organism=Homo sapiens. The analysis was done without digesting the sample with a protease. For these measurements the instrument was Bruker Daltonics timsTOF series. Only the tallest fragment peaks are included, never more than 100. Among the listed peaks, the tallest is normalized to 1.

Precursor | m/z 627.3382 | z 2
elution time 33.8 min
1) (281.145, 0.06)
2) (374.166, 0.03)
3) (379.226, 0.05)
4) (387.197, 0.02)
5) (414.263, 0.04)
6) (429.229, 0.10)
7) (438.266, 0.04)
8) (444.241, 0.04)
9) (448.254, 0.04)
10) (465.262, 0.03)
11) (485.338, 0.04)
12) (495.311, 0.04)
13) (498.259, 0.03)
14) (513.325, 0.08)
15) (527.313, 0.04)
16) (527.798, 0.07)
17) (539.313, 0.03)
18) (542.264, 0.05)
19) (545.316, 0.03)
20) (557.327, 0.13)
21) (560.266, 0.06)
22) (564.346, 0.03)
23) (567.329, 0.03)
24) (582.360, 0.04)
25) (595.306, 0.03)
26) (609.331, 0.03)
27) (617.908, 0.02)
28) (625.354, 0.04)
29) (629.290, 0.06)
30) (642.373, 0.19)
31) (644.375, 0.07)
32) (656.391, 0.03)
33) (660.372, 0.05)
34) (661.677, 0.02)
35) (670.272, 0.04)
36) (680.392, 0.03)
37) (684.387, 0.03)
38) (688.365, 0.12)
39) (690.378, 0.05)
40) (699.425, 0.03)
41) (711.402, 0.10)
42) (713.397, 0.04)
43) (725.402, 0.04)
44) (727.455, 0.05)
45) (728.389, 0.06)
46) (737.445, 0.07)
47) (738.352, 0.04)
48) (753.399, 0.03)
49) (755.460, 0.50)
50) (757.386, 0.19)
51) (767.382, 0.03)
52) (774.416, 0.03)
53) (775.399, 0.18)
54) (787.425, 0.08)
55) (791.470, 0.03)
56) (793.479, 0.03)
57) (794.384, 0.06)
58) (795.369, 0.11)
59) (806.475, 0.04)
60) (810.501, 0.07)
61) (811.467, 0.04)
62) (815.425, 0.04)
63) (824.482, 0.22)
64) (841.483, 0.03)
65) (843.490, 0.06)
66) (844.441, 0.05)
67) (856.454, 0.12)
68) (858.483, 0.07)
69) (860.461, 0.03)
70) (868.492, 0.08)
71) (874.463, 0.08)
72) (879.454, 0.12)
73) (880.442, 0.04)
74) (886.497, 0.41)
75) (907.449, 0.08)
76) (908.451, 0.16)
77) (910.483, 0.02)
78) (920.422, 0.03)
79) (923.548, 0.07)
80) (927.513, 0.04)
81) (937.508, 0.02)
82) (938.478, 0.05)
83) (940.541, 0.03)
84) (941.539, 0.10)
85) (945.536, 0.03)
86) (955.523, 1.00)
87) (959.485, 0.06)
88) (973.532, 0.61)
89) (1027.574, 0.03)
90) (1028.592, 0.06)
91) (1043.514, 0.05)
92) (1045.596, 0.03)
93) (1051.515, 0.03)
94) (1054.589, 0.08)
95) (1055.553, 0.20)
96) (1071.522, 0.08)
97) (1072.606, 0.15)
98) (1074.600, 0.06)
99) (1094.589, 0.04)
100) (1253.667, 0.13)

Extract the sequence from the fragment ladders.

Given a precursor m/z of 627.3382 and a charge of 2+, the neutral mass equals 1252.662 Da.

Start at 1.007 (a proton) and follow the b series from the N-terminus:
b? 414.263: +413.256 = unidentified residues
b? 513.325: +99.062 = V
b? 642.373: +129.048 = E
b? 755.460: +113.087 = L/I
b? 886.497: +131.037 = M
b? 973.532: +87.035 = S
b? 1072.606: +99.074 = V
Taking water and the last b ion from MH+ leaves 163.05 = Y

Putting the steps together: [413.256 Da]VELMSVY. This is not a full sequence. Read L as L or I.

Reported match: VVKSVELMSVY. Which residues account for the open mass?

Gap 413.256 -> VVKS (413.264)
Calculated mass 1252.674 Da; observed 1252.662 Da.

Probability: 0.99
Peak annotations:
  281.145 y2
  374.166 internal ELM
  414.263 b4
  429.229 internal SVEL
  444.241 internal KSVE
  485.338 a5
  495.311 b5-H2O
  513.325 b5
  527.798 b10-H2O^2+
  625.354 b6-NH3
  642.373 b6
  727.455 a7
  737.445 b7-H2O
  755.460 b7
  868.492 b8-H2O
  886.497 b8
  945.536 a9
  955.523 b9-H2O
  973.532 b9
  1054.589 b10-H2O
  1055.553 y9
  1072.606 b10
  1253.667 precursor